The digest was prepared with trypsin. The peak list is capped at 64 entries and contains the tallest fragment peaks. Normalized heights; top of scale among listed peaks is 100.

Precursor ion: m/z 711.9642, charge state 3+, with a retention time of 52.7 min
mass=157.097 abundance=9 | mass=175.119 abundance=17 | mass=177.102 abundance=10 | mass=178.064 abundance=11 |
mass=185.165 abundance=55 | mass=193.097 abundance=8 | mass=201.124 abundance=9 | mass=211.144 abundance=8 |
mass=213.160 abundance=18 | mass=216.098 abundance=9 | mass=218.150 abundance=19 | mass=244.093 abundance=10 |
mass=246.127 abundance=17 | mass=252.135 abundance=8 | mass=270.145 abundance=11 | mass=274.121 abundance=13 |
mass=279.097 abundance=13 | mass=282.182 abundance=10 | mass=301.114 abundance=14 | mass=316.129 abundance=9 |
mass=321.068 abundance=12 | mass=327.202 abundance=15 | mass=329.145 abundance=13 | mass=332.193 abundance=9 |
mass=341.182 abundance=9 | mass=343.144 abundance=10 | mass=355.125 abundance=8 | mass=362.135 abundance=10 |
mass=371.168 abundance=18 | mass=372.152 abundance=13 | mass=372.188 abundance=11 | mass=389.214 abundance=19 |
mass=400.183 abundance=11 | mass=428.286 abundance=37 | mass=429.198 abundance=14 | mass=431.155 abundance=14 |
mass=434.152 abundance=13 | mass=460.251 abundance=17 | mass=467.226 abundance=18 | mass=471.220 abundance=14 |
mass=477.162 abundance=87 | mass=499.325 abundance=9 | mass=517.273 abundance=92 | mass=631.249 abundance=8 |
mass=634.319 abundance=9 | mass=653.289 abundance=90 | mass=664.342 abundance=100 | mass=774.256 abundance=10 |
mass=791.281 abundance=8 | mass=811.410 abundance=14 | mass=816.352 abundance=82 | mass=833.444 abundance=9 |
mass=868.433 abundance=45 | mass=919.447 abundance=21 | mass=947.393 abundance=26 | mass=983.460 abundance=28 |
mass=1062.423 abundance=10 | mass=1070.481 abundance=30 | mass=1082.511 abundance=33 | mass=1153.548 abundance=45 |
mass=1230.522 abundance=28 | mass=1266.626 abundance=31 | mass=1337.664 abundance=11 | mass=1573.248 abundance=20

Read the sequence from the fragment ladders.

Since the precursor at m/z 711.9642 has charge 3+, its neutral mass is 2132.871 Da.

Starting from water plus a proton (19.018), the y series reads from the C-terminus:
y2 218.150: +199.132 = tentatively A + K, order unknown
y3 332.193: +114.043 = N
y4 389.214: +57.021 = G
y5 460.251: +71.037 = A
y6 517.273: +57.022 = G
y7 664.342: +147.069 = F
y8 811.410: +147.068 = F
y9 868.433: +57.023 = G
y10 983.460: +115.027 = D
y11 1070.481: +87.021 = S
y12 1230.522: +160.041 = C(+57.02)
End of the y ladder to MH+: 903.36 = a gap, not read here

The b series is read from the N-terminus and starts from a proton (1.007):
b 329.145: +328.138 = a gap, not read here
b 400.183: +71.038 = A
b 471.220: +71.037 = A
b 631.249: +160.029 = C(+57.02)
b 791.281: +160.032 = C(+57.02)

Across the two ladders, b 791.281 to the complement of y 1230.522: 113.08 = L/I

These steps get as far as [328.138]AAC(cam)C(cam)LC(cam)SDGFFGAGN[199.132], leaving the gaps open. Mass does not tell L from I, so L stands for either.

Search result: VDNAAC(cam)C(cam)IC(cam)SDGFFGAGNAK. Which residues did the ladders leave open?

328.138: VDN, 328.138 by calculation
199.132: AK, 199.132 by calculation
Calculated mass 2132.871 Da; observed 2132.871 Da.

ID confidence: 99%
Peak identities: 201.124 -> y2-NH3, 218.150 -> y2, 301.114 -> int. DNA, 329.145 -> b3, 332.193 -> y3, 372.152 -> int. DNAA, 372.188 -> y4-NH3, 389.214 -> y4, 400.183 -> b4, 434.152 -> int. C(cam)C(cam)I, 460.251 -> y5, 471.220 -> b5, 517.273 -> y6, 631.249 -> b6, 664.342 -> y7, 774.256 -> b7-NH3, 791.281 -> b7, 811.410 -> y8, 868.433 -> y9, 983.460 -> y10, 1070.481 -> y11, 1230.522 -> y12
Probable co-eluting peptide: VINEPTAAALAYGLDRTDDK/3 at m/z 711.70, with 213.160 -> b2, 327.202 -> b3, 634.319 -> y5, 919.447 -> y8, 1082.511 -> y9, 1153.548 -> y10, 1266.626 -> y11, 1337.664 -> y12